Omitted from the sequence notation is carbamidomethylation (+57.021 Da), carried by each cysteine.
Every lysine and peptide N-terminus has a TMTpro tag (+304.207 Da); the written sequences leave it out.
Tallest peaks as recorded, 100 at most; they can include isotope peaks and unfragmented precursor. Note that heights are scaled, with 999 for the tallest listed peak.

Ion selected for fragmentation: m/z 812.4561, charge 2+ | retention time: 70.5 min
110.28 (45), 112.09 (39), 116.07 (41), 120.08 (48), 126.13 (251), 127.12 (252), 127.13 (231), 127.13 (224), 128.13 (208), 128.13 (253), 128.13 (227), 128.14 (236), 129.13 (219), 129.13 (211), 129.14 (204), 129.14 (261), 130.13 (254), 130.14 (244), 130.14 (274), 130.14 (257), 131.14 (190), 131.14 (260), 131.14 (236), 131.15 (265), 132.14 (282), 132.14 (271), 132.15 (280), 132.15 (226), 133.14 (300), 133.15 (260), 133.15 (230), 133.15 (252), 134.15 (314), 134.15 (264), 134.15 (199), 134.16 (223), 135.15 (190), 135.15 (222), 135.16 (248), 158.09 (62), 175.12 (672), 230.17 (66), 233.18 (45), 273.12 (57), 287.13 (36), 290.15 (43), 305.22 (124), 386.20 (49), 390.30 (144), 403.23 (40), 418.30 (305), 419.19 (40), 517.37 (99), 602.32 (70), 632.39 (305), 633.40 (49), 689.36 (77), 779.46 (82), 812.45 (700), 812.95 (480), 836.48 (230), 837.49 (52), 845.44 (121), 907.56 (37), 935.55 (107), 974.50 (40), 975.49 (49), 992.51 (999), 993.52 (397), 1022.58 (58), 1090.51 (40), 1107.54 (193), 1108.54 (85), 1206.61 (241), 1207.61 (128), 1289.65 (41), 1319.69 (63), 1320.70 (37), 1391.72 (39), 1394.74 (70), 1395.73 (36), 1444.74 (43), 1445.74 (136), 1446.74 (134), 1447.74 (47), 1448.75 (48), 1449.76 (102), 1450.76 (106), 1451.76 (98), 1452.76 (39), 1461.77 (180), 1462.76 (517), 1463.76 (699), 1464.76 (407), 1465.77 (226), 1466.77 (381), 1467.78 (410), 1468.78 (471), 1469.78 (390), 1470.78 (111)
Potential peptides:
- LVDFGVSAQLDR	secure, 99%
Modified residues: only the fixed ones
Elemental formula: C66[13C]7H119N17[15N]2O22
Calculated monoisotopic mass: 1622.8953 Da
Mass error: +1.5 ppm
Intensity explained: 75%
Cleavages seen: 10 of 11
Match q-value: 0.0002
Measured neutral mass: 1622.898 Da
Stretches of unproven order: A8-Q9
Peak annotations:
112.09  Imm-R-NH3
120.08  Imm-F
126.13  tag reporter
127.12  tag reporter
127.13  tag reporter
127.13  tag reporter
128.13  tag reporter
128.13  tag reporter
128.13  tag reporter
128.14  tag reporter
129.13  tag reporter
129.13  tag reporter
129.14  tag reporter
129.14  tag reporter
130.13  tag reporter
130.14  tag reporter
130.14  tag reporter
130.14  tag reporter
131.14  tag reporter
131.14  tag reporter
131.14  tag reporter
131.15  tag reporter
132.14  tag reporter
132.14  tag reporter
132.15  tag reporter
132.15  tag reporter
133.14  tag reporter
133.15  tag reporter
133.15  tag reporter
133.15  tag reporter
134.15  tag reporter
134.15  tag reporter
134.15  tag reporter
134.16  tag reporter
135.15  tag reporter
135.15  tag reporter
135.16  tag reporter
158.09  y1-NH3
175.12  y1
273.12  y2-NH3
287.13  SAQ internal
290.15  y2
305.22  tag ion
386.20  y3-NH3
390.30  a1
403.23  y3
418.30  b1
419.19  VDFG internal
517.37  b2
602.32  y5
632.39  b3
633.40  b3 M+1
689.36  y6
779.46  b4
812.45  precursor++
812.95  precursor++ M+1
836.48  b5
837.49  b5 M+1
845.44  y8
907.56  a6
935.55  b6
974.50  y9-H2O
975.49  y9-NH3
992.51  y9
993.52  y9 M+1
1022.58  b7
1090.51  y10-NH3
1107.54  y10
1108.54  y10 M+1
1206.61  y11
1207.61  y11 M+1

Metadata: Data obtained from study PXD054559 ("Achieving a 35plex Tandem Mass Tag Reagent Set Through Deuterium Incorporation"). Species: Homo sapiens. Enzyme used for proteolysis: trypsin. Fragmentation by HCD.